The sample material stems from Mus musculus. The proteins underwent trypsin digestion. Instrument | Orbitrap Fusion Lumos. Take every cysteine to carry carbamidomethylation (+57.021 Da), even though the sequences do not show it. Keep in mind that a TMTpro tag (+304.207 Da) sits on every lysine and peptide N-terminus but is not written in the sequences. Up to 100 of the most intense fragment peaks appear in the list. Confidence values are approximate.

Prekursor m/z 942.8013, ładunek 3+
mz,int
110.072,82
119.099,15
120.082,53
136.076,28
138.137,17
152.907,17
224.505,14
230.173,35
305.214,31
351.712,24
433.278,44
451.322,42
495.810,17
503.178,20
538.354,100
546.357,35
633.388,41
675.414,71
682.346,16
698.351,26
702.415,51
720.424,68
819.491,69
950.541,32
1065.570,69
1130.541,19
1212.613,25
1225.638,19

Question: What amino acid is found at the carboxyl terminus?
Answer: K, that is, lysine.

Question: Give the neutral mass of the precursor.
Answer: It comes to 2825.382 Da, via (m/z − 1.00728) × 3.

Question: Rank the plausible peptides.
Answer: QLSSVMDFQEDLYCMHSK
Estimated confidence: confident

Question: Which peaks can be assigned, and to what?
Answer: 451.322 is y1+ | 538.354 is y2+ | 675.414 is y3+ | 433.278 is b1+ | 546.357 is b2+ | 633.388 is b3+ | 720.424 is b4+ | 819.491 is b5+ | 950.541 is b6+ | 1065.570 is b7+ | 1212.613 is b8+ | 702.415 is b4-H2O+ | 110.072 is imm H | 120.082 is imm F | 136.076 is imm Y | 305.214 is whole tag